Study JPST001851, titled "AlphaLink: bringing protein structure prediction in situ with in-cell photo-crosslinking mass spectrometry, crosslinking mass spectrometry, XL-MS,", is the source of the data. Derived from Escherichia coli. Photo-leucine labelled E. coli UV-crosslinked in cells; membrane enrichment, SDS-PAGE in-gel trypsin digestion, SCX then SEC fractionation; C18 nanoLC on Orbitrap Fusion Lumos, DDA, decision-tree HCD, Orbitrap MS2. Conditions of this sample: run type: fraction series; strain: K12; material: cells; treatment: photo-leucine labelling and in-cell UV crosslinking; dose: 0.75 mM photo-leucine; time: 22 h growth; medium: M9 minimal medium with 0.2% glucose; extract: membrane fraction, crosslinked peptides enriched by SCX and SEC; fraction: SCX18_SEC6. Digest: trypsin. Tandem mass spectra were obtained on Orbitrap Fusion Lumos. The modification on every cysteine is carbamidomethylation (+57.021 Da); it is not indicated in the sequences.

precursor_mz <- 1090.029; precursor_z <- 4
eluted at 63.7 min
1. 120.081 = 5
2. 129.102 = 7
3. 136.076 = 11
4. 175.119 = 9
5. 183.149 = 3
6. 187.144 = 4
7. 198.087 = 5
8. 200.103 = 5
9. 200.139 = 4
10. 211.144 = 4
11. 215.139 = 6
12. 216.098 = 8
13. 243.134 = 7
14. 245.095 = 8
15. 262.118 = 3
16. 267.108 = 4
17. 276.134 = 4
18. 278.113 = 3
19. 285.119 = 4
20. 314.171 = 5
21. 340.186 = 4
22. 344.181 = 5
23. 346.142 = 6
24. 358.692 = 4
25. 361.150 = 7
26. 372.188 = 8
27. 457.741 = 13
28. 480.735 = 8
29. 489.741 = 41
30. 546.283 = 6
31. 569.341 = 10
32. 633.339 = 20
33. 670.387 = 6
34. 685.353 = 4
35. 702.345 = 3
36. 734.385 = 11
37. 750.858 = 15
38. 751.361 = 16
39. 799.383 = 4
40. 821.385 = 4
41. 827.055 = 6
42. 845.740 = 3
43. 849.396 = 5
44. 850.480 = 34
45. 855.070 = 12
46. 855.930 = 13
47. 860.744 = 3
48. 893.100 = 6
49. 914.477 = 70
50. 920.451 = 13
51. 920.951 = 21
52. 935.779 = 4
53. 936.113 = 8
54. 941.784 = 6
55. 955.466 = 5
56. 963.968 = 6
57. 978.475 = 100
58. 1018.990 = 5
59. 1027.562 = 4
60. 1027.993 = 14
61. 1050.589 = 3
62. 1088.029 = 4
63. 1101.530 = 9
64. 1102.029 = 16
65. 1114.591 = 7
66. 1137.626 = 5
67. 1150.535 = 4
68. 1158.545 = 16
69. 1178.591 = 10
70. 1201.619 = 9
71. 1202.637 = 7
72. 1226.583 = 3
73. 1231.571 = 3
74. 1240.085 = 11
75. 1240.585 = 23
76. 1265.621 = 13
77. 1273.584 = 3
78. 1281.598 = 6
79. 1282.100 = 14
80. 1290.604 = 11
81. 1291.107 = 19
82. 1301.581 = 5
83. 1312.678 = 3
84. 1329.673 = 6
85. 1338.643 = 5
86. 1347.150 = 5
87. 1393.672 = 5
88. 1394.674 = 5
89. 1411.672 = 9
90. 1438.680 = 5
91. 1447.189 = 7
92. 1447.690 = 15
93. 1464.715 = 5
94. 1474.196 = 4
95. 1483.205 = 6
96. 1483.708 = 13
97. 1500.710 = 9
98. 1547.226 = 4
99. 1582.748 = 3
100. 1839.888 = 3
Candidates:
- AKGDALEMLDREGNPIESQFNYTLEAAQSSLPM[+15.9949]TPM[+15.9949]TLR - 99%
Mods: oxidation on M33 and oxidation on M36
Chemical formula: C185H298N50O65S3
Monoisotopic mass: 4356.0712 Da
Matched intensity: 81%
Bond coverage: 24 of 38
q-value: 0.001
Protein: Lipoprotein NlpE (nlpE, P40710)
Position in protein: 112-150
Taxon: Escherichia coli
Residues the ladder does not order: A1-K2, G3-D4, A5-E7, M8-N14, P32-M33, P35-L38
Fragment matches: 978.475 = y8; 914.477 = y8-CH4SO; 489.741 = y8++; 1240.585 = b22++ isotope; 920.951 = b17++ isotope; 633.339 = y5; 1291.107 = b23++ isotope; 751.361 = b14++ isotope; 1102.029 = b20++ isotope; 1158.545 = b21++; 750.858 = b14++; 1447.690 = y13-NH3; 1282.100 = b23-NH3++; 1027.993 = b19++; 920.451 = b17++; 855.930 = b16++; 457.741 = y8-CH4SO++; 1265.621 = y11; 734.385 = y6; 136.076 = imm. Y; 1290.604 = b23++; 1240.085 = b22++; 1178.591 = y10; 569.341 = y5-CH4SO; 1500.710 = b14; 175.119 = y1; 1201.619 = y11-CH4SO; 1411.672 = b25++; 1101.530 = b20++; 245.095 = internal-PM[+15.9949]; 372.188 = b4; 216.098 = internal-SQ; 480.735 = y8-H2O++; 1114.591 = y10-CH4SO; 243.134 = internal-LE; 1447.189 = b26++; 215.139 = internal-TL; 546.283 = y9++; 1281.598 = b23-H2O++; 346.142 = internal-PM[+15.9949]T; 963.968 = b18++; 670.387 = y6-CH4SO; 827.055 = b22+++; 1338.643 = b24-NH3++; 1394.674 = y12 isotope; 1464.715 = y13; 200.103 = internal-AQ; 1018.990 = b19-H2O++; 314.171 = internal-ALE; 1347.150 = b24++; 1438.680 = b26-NH3++; 120.081 = b3-H2O++; 198.087 = internal-SQ-H2O; 1393.672 = y12; 344.181 = internal-TLE; 200.139 = b2; 1027.562 = y9-CH4SO; 340.186 = internal-PIE; 276.134 = internal-QF; 187.144 = internal-TL-CO; 211.144 = internal-PI; 358.692 = y6-H2O++; 1474.196 = b27-NH3++; 685.353 = b7; 799.383 = b15++; 262.118 = internal-FN; 278.113 = internal-NY; 183.149 = internal-PI-CO; 1231.571 = b22-NH3++; 702.345 = internal-PIESQF; 1839.888 = b17; 860.744 = b23+++